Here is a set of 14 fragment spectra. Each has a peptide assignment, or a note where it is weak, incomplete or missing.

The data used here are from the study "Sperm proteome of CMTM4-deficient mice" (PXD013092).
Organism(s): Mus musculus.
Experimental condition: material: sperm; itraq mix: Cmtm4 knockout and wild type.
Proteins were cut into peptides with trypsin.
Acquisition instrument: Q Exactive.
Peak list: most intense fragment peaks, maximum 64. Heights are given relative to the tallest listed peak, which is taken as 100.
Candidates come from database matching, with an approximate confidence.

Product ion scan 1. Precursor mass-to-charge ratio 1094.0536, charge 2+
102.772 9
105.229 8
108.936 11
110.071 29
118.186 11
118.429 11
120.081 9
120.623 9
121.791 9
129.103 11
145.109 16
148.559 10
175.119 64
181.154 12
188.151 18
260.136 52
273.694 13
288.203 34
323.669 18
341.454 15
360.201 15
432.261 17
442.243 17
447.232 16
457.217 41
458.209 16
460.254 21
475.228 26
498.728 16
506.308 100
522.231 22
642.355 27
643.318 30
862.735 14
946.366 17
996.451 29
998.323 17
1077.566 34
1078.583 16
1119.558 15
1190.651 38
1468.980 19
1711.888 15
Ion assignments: H immonium = 110.071 | F immonium = 120.081 | tag ion = 145.109 | y1 = 175.119 | b1 = 260.136 | y2 = 288.203 | a2 = 360.201 | a3 = 447.232 | b3-H2O = 457.217 | b3 = 475.228 | y4 = 506.308 | internal PASHE = 522.231 | b5 = 643.318 | b8 = 996.451 | y10 = 1077.566 | y11 = 1190.651 | y16 = 1711.888
Sequences that fit:
1) (itraq4)-DQSPASHEIATNLGDFALR at M+1 (0.45)
2) (itraq4)-DQSPASHEIATNLGDFAIR at M+1 (0.45)
Leucine and isoleucine cannot be told apart here.
Measured neutral mass: 2186.093 Da (M+1 peak)

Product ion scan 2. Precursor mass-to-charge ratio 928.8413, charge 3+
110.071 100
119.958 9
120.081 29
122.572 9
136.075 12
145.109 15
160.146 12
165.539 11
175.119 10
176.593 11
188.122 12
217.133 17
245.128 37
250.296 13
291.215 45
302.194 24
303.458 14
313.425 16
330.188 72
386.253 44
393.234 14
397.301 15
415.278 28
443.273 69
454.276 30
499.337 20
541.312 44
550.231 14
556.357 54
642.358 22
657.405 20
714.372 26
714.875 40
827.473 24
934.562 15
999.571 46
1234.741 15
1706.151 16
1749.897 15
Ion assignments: H immonium = 110.071 | F immonium = 120.081 | Y immonium = 136.075 | tag ion = 145.109 | internal PF-CO = 217.133 | internal PF = 245.128 | y1 = 291.215 | a3 = 302.194 | b3 = 330.188 | a4 = 415.278 | b4 = 443.273 | y2 = 454.276 | y3 = 541.312 | b5 = 556.357 | y4 = 642.358 | b6 = 657.405 | b14++ = 714.372 | b14++ isotope = 714.875 | b8-H2O = 827.473 | y7 = 999.571
Sequences that fit:
1) (itraq4)-GGALLTSTSGPGFHLMLPFITSYK(itraq4) at M+1 (0.90)
Organism: Mus musculus
Measured neutral mass: 2783.502 Da (M+1 peak)

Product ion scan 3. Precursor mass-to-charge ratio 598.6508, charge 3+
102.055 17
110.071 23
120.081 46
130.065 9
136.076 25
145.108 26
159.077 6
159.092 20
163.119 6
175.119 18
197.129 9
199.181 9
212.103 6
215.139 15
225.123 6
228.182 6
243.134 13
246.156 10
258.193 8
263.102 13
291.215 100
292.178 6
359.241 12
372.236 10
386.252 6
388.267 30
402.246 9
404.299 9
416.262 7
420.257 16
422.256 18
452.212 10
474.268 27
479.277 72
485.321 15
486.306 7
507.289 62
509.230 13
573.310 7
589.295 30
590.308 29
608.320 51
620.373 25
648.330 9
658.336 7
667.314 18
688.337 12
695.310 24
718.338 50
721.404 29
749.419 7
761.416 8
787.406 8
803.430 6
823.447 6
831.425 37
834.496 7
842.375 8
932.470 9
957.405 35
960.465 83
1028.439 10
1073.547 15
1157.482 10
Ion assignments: E immonium = 102.055 | tag ion = 145.108 | internal EL-CO = 215.139 | internal EL-H2O = 225.123 | internal EL = 243.134 | b1 = 246.156 | y1 = 291.215 | b2 = 359.241 | y2 = 422.256 | b3 = 474.268 | y3 = 479.277 | b4 = 589.295 | y4-H2O = 590.308 | y4 = 608.320 | b5 = 718.338 | y5 = 721.404 | a6 = 803.430 | b6 = 831.425 | y6 = 834.496 | a7 = 932.470 | b7 = 960.465 | b8 = 1073.547
Sequences that fit:
1) (itraq4)-TLN(deam)DELEIIEGMK(itraq4) (0.99)
Mass error: -3.7 ppm
Organism: Mus musculus
Measured neutral mass: 1792.931 Da

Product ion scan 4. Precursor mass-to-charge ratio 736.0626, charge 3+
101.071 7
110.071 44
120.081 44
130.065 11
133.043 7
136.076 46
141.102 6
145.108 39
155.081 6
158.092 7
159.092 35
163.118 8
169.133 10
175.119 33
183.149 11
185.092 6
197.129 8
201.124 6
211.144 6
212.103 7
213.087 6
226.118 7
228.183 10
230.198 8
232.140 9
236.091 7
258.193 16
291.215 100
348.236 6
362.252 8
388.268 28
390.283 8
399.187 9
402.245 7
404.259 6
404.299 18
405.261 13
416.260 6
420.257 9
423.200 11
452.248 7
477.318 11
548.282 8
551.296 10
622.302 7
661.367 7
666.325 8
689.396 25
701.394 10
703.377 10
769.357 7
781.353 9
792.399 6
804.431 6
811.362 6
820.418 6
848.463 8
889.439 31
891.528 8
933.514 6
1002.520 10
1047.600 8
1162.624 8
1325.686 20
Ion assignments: tag ion = 145.108 | W immonium = 159.092 | a1 = 230.198 | b1 = 258.193 | y1 = 291.215 | y2 = 390.283 | internal PDSV = 399.187 | y3 = 477.318 | y5 = 689.396 | b6 = 703.377 | y6 = 804.431 | b8 = 889.439 | b9 = 1002.520
Sequences that fit:
1) (itraq4)-ISVGSDADLVIWDPDSVK(itraq4) at M+2 (0.99)
Organism: Mus musculus
Measured neutral mass: 2205.166 Da (M+2 peak)

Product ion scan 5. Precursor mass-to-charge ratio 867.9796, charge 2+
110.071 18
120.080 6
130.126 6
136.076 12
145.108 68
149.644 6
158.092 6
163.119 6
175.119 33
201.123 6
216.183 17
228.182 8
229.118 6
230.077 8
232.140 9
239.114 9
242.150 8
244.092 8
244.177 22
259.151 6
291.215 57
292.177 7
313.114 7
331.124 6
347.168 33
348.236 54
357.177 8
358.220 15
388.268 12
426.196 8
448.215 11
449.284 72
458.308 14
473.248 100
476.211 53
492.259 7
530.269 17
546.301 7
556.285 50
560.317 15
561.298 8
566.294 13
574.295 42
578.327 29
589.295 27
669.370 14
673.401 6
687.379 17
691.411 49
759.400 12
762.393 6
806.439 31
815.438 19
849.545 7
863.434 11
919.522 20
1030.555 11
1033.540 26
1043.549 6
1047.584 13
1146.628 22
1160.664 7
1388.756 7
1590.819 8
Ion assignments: tag ion = 145.108 | internal ID-CO = 201.123 | a1 = 216.183 | internal ID = 229.118 | internal ND = 230.077 | internal IQ = 242.150 | b1 = 244.177 | y1 = 291.215 | internal NDT-H2O = 313.114 | internal NDT = 331.124 | y2 = 348.236 | internal QID = 357.177 | b2 = 358.220 | y3 = 449.284 | b3 = 473.248 | a4 = 546.301 | b4-H2O = 556.285 | y4-H2O = 560.317 | y4-NH3 = 561.298 | b4 = 574.295 | y4 = 578.327 | b5-H2O = 669.370 | y5-H2O = 673.401 | b5 = 687.379 | y5 = 691.411 | y6 = 806.439 | b6 = 815.438 | y7 = 919.522 | y8-NH3 = 1030.555 | b8 = 1043.549 | y8 = 1047.584 | y9 = 1160.664
Sequences that fit:
1) (itraq4)-VNDTIQIDLETGK(itraq4) at M+1 (0.99)
Organism: Mus musculus
Measured neutral mass: 1733.945 Da (M+1 peak)

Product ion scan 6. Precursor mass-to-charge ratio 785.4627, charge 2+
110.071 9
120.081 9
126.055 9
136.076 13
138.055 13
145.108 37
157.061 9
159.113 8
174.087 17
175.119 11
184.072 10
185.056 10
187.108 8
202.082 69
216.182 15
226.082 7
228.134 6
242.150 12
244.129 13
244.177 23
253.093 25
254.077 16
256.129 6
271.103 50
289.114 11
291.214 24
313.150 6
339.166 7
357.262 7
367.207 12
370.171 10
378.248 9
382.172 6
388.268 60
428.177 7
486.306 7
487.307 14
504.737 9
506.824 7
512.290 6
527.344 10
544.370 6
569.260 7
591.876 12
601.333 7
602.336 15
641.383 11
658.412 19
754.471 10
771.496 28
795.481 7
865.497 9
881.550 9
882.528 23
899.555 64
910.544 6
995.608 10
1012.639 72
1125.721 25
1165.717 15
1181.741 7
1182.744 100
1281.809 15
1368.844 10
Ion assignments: tag ion = 145.108 | internal SV-CO = 159.113 | a2 = 174.087 | b2-H2O = 184.072 | b2-NH3 = 185.056 | internal SV = 187.108 | b2 = 202.082 | internal LN = 228.134 | internal IQ = 242.150 | internal SVG = 244.129 | b3-H2O = 271.103 | b3 = 289.114 | y1 = 291.214 | b4-H2O = 370.171 | y2 = 388.268 | b5-NH3 = 428.177 | y7++ = 506.824 | y3-NH3 = 527.344 | y3 = 544.370 | y9++ = 591.876 | y4-NH3 = 641.383 | y4 = 658.412 | y5-NH3 = 754.471 | y5 = 771.496 | y6-NH3 = 882.528 | y6 = 899.555 | y7-NH3 = 995.608 | y7 = 1012.639 | y8 = 1125.721 | y9-NH3 = 1165.717 | y9 = 1182.744 | y10 = 1281.809 | y11 = 1368.844
Sequences that fit:
1) NSSVGLIQLNRPK(itraq4) (0.99)
Mass error: -0.7 ppm
Measured neutral mass: 1568.911 Da

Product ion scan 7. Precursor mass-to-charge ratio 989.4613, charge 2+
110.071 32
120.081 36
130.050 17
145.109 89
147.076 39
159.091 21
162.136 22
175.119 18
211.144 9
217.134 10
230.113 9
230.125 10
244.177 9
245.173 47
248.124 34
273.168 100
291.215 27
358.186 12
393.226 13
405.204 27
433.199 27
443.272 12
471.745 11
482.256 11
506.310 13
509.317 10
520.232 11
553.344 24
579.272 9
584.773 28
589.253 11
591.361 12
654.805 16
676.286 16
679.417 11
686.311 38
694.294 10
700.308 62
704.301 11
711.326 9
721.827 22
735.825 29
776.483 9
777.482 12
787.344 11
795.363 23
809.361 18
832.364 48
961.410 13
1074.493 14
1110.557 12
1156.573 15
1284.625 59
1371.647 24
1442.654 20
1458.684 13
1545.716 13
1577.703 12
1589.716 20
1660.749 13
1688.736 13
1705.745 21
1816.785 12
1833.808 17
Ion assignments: F immonium = 120.081 | y1-NH3 = 130.050 | tag ion = 145.109 | y1 = 147.076 | y2-H2O = 230.113 | a1 = 245.173 | y2 = 248.124 | b1 = 273.168 | a2 = 405.204 | b2 = 433.199 | b3 = 520.232 | b4-H2O = 589.253 | b5-H2O = 676.286 | b5 = 694.294 | y8 = 961.410 | y9 = 1074.493 | y11 = 1284.625 | y12 = 1371.647 | y13 = 1458.684 | y14 = 1545.716 | y15-NH3 = 1688.736 | y15 = 1705.745
Sequences that fit:
1) (itraq4)-QC(cam)SSSPLLEAC(cam)AFLTQ with a sodium ion in place of a proton (+21.982 Da) (unlocalised) (0.90)
Organism: Mus musculus
Measured neutral mass: 1976.908 Da

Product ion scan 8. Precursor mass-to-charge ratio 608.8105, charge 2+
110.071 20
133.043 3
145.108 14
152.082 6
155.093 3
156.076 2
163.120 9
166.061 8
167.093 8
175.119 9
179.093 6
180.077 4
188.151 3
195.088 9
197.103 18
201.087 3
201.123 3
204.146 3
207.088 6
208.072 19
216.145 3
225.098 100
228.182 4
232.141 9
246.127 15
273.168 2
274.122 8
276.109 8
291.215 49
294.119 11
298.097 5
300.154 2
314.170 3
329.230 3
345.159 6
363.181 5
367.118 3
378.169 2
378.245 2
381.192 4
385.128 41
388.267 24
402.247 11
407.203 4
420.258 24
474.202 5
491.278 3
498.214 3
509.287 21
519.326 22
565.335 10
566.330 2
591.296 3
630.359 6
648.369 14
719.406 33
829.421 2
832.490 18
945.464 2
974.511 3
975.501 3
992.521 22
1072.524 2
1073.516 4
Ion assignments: H immonium = 110.071 | C(cam) immonium = 133.043 | tag ion = 145.108 | a2 = 197.103 | internal AE = 201.087 | b2-H2O = 207.088 | b2 = 225.098 | internal C(cam)I-CO = 246.127 | internal C(cam)I = 274.122 | y1 = 291.215 | internal HC(cam) = 298.097 | internal AEV = 300.154 | internal IAE = 314.170 | internal C(cam)IA = 345.159 | b3-H2O = 367.118 | b3 = 385.128 | y2-H2O = 402.247 | y2 = 420.258 | internal C(cam)IAE = 474.202 | b4 = 498.214 | y3 = 519.326 | y4-H2O = 630.359 | y4 = 648.369 | y5 = 719.406 | y6 = 832.490 | y7-H2O = 974.511 | y7-NH3 = 975.501 | y7 = 992.521
Sequences that fit:
1) SHC(cam)IAEVEK(itraq4) (0.99)
Mass error: +2.0 ppm
Organism: Bos taurus
Measured neutral mass: 1215.606 Da

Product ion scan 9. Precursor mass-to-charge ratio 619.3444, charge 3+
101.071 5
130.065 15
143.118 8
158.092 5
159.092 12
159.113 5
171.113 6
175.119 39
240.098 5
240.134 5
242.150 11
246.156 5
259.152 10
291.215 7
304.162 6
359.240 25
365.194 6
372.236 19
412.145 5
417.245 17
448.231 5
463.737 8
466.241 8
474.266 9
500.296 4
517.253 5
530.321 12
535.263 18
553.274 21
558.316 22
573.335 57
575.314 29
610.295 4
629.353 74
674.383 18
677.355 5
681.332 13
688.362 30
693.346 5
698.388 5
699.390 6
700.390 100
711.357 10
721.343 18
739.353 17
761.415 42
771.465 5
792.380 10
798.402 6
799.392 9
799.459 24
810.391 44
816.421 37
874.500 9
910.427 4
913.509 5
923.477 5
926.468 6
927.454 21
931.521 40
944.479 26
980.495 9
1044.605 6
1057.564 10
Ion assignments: Q immonium = 101.071 | internal AV-CO = 143.118 | y1-NH3 = 158.092 | W immonium = 159.092 | internal AV = 171.113 | y1 = 175.119 | internal LQ = 242.150 | b1 = 259.152 | y2 = 304.162 | b2 = 372.236 | y3 = 417.245 | y8-H2O++ = 463.737 | a3 = 530.321 | b3 = 558.316 | y5 = 573.335 | b4 = 629.353 | y6 = 688.362 | b5 = 700.390 | a6 = 771.465 | y7-NH3 = 799.392 | b6 = 799.459 | y7 = 816.421 | y8-H2O = 926.468 | y8-NH3 = 927.454 | y8 = 944.479 | y9 = 1057.564
Sequences that fit:
1) (itraq4)-NLWAAVLQQN(deam)GVLER (0.99)
Mass error: +2.1 ppm
Organism: Mus musculus
Measured neutral mass: 1855.011 Da

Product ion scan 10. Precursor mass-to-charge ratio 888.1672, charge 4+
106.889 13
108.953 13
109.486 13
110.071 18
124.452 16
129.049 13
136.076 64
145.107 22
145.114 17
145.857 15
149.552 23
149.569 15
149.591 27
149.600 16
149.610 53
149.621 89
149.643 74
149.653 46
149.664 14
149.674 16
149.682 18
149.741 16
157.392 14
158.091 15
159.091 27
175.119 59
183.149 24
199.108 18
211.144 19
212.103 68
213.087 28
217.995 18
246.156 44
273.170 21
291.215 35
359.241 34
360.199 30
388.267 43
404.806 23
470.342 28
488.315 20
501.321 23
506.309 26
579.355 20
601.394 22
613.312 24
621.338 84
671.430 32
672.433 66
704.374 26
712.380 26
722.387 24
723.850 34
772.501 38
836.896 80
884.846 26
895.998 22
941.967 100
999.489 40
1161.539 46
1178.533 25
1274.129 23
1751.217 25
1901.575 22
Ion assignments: Y immonium = 136.076 | y1-NH3 = 158.091 | W immonium = 159.091 | y1 = 175.119 | internal PGG = 212.103 | b1 = 246.156 | b2 = 359.241 | y3 = 360.199 | b3 = 506.309 | b4 = 621.338 | b5-H2O = 704.374 | b5 = 722.387 | y13++ = 723.850 | y15++ = 836.896 | y17++ = 941.967 | y11 = 1161.539 | b9 = 1178.533
Sequences that fit:
1) (itraq4)-TIFDTPDEDPNYNPLPEERPGGFAWGEGQR at M+1 (0.75)
2) (itraq4)-TIFDTPDEDPNYN(deam)PLPEERPGGFAWGEGQR (0.10)
3) anything else (0.15)
The 1 Da shift has two readings: isotope or deamidation.
Organism: Mus musculus
Measured neutral mass: 3548.640 Da (M+1 peak)

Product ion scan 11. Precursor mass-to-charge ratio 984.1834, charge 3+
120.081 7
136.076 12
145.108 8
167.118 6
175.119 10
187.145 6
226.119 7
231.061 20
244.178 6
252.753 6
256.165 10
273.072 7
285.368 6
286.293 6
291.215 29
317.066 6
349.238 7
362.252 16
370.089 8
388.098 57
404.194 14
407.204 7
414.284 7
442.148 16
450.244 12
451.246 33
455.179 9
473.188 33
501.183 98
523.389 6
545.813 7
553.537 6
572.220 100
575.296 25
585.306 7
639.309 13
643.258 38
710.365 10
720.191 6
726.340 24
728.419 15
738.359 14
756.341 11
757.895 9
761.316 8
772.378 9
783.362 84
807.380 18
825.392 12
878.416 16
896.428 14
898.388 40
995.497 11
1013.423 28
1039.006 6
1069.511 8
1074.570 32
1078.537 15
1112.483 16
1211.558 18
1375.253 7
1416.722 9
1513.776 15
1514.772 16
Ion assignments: F immonium = 120.081 | Y immonium = 136.076 | tag ion = 145.108 | y1 = 175.119 | b2 = 407.204 | y3 = 450.244 | b4 = 575.296 | a5 = 710.365 | b5 = 738.359 | b6-H2O = 807.380 | b6 = 825.392 | b7-H2O = 878.416 | b7 = 896.428 | b8 = 995.497 | y9 = 1074.570 | b9-H2O = 1078.537 | y13 = 1416.722 | y14 = 1513.776 | y14 isotope = 1514.772
Sequences that fit:
1) (itraq4)-DFPAYSAVTLVQPPSSAPQQGTIFQR at M+1 (0.90)
Organism: Mus musculus
Measured neutral mass: 2949.528 Da (M+1 peak)

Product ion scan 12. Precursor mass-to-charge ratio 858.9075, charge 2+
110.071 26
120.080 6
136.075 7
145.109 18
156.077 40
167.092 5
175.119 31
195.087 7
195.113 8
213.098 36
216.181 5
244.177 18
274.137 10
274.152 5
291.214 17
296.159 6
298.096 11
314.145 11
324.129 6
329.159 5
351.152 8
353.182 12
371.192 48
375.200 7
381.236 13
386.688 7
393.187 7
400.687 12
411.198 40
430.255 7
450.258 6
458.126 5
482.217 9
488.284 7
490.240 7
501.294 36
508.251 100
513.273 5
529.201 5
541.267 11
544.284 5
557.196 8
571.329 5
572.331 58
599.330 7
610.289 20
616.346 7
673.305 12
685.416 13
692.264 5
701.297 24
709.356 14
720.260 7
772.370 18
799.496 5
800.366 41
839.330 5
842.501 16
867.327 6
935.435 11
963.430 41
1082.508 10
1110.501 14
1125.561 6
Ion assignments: H immonium = 110.071 | F immonium = 120.080 | Y immonium = 136.075 | tag ion = 145.109 | y1 = 156.077 | y2-H2O = 195.087 | internal PP = 195.113 | y2 = 213.098 | a1 = 216.181 | b1 = 244.177 | internal PPT = 296.159 | internal HC(cam) = 298.096 | y3 = 314.145 | internal PPTG = 353.182 | b2 = 381.236 | y4-H2O = 393.187 | y4 = 411.198 | internal HC(cam)C(cam) = 458.126 | b6++ = 482.217 | y5-H2O = 490.240 | y5 = 508.251 | a3 = 513.273 | b3 = 541.267 | internal HC(cam)C(cam)V = 557.196 | a4 = 673.305 | b4 = 701.297 | b12-H2O++ = 772.370 | b5 = 800.366 | a6 = 935.435 | b6 = 963.430 | a7 = 1082.508 | b7 = 1110.501
Sequences that fit:
1) (itraq4)-VHC(cam)C(cam)VYFVPPTGH (0.99)
Mass error: -1.7 ppm
Organism: Mus musculus
Measured neutral mass: 1715.800 Da

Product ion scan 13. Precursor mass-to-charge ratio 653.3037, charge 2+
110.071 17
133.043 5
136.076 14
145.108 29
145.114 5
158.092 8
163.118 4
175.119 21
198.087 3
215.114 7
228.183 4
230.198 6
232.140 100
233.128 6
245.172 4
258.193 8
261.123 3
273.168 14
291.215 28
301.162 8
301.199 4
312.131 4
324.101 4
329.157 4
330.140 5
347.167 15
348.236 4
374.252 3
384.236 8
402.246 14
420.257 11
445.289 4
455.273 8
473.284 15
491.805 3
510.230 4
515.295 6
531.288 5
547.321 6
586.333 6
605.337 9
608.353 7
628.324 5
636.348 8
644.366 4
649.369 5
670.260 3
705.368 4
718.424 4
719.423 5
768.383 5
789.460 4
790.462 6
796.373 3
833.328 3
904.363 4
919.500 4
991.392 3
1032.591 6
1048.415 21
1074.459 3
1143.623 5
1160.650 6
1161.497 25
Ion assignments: C(cam) immonium = 133.043 | Y immonium = 136.076 | tag ion = 145.108 | y1-NH3 = 158.092 | y1 = 175.119 | y2-NH3 = 215.114 | a1 = 230.198 | y2 = 232.140 | b1 = 258.193 | internal YC(cam) = 324.101 | y3-H2O = 329.157 | y3-NH3 = 330.140 | y3 = 347.167 | a3 = 374.252 | b3-H2O = 384.236 | b3 = 402.246 | a4 = 445.289 | b4-H2O = 455.273 | b4 = 473.284 | y4 = 510.230 | a5 = 608.353 | b5 = 636.348 | y5 = 670.260 | a6 = 768.383 | b6 = 796.373 | y6 = 833.328 | y7 = 904.363 | y8 = 991.392 | y9 = 1048.415 | b8 = 1074.459
Sequences that fit:
1) (itraq4)-LGSAYC(cam)YN(deam)GR (0.99)
Mass error: -1.0 ppm
Organism: Mus musculus
Measured neutral mass: 1304.593 Da

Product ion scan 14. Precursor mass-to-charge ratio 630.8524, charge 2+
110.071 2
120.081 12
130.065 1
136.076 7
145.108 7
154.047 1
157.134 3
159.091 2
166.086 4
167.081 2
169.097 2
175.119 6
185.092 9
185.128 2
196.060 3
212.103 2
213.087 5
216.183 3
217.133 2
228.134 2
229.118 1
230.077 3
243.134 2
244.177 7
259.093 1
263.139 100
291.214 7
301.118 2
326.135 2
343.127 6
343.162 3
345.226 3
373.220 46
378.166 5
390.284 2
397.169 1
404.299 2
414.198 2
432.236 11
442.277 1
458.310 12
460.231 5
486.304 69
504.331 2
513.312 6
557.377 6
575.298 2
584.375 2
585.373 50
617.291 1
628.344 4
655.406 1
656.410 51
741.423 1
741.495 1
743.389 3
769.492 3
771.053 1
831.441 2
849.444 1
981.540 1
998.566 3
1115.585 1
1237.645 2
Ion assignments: F immonium = 120.081 | tag ion = 145.108 | internal AI-CO = 157.134 | y1 = 166.086 | internal DP-CO = 185.092 | internal AI = 185.128 | internal DP = 213.087 | a1 = 216.183 | internal IN = 228.134 | internal ND = 230.077 | internal EI = 243.134 | b1 = 244.177 | y2 = 263.139 | internal IND = 343.162 | a2 = 345.226 | b2 = 373.220 | y3 = 378.166 | internal AIND = 414.198 | a3 = 458.310 | b3 = 486.304 | a4 = 557.377 | b4 = 585.373 | b5 = 656.410 | a6 = 741.495 | b6 = 769.492 | b8-NH3 = 981.540 | b8 = 998.566
Sequences that fit:
1) (itraq4)-VEIVAINDPF (0.99)
Mass error: +1.5 ppm
Measured neutral mass: 1259.690 Da